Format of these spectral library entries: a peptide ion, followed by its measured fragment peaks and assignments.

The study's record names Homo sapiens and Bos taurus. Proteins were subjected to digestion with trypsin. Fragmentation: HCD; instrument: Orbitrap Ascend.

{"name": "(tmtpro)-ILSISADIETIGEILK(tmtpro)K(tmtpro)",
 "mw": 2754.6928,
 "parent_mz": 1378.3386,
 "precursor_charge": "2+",
 "peak_list": [[153.153, 999], [153.209, 718], [182.267, 120], [230.168, 254], [305.216, 166], [390.297, 116, "a1"], [418.295, 374, "b1"], [451.318, 504, "y1"], [531.374, 284, "b2"], [618.416, 198, "b3"], [731.483, 296, "b4"], [818.525, 133, "b5"], [883.607, 319, "y2"], [890.507, 100], [996.683, 216, "y3"], [1004.585, 532, "b7"], [1069.620, 109], [1109.775, 215, "y4"], [1117.656, 277, "b8"], [1153.173, 174, "b16^2+"], [1153.722, 145], [1170.181, 128], [1239.802, 103], [1246.726, 260, "b9"], [1255.938, 132], [1295.819, 596], [1296.854, 118], [1347.776, 153, "b10"], [1369.224, 179], [1369.932, 233], [1408.984, 134], [1442.862, 215, "b11-H2O"], [1443.834, 137], [1460.869, 223, "b11"], [1509.966, 227, "y8"], [1510.908, 130], [1639.008, 223, "y9"], [1646.917, 170, "b13"], [1752.103, 302, "y10"], [1760.007, 156, "b14"], [1867.171, 156, "y11"]]}
Confidence: 99%